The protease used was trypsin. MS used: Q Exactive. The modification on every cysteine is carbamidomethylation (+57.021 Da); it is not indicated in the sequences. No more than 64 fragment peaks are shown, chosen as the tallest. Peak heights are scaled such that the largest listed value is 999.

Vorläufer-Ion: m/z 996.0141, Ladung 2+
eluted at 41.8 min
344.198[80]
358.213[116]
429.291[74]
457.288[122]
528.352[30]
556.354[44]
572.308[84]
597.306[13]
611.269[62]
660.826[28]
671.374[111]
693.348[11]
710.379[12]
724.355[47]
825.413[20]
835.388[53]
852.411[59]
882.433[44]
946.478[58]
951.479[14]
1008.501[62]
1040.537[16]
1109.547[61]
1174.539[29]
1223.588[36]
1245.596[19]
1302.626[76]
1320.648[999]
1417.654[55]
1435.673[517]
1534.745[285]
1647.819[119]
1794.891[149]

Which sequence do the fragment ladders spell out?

From precursor m/z 996.0141 and charge 2+, the neutral mass comes to 1990.014 Da.

For the y series, read from the C-terminus and start from water plus a proton (19.018):
y? 611.269: +592.251 = an open gap
y? 724.355: +113.086 = L/I
y? 852.411: +128.056 = Q
y? 951.479: +99.068 = V
y? 1008.501: +57.022 = G
y? 1109.547: +101.046 = T
y? 1223.588: +114.041 = N
y? 1320.648: +97.060 = P
y? 1435.673: +115.025 = D
y? 1534.745: +99.072 = V
y? 1647.819: +113.074 = L/I
y? 1794.891: +147.072 = F
The whole peptide (MH+) lies 196.13 above the last y ion, matching a gap consistent with P + V

Start at 1.007 (a proton) and follow the b series from the N-terminus:
b? 344.198: +343.191 = an open gap
b? 457.288: +113.090 = L/I
b? 556.354: +99.066 = V
b? 671.374: +115.020 = D
b? 1040.537: +369.163 = an open gap

Result: <gap 196.13>FLVDPNTGVQL<gap 592.251>, incomplete where a mass is shown. I and L are not distinguished.

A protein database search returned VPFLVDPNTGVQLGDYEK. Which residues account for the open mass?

196.13: VP, 196.121 by calculation
592.251: GDYEK, 592.249 by calculation
Peptide mass: 1990.005 Da (calculated).

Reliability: confident
Peak identities: 344.198 b3, 358.213 PFL internal, 457.288 b4, 528.352 a5, 556.354 b5, 572.308 PFLVD internal, 611.269 y5, 660.826 y12^2, 671.374 b6, 724.355 y6, 835.388 y7-17, 852.411 y7, 946.478 y17^2, 951.479 y8, 1008.501 y9, 1040.537 b10, 1109.547 y10, 1223.588 y11, 1302.626 y12-18, 1320.648 y12, 1417.654 y13-18, 1435.673 y13, 1534.745 y14, 1647.819 y15, 1794.891 y16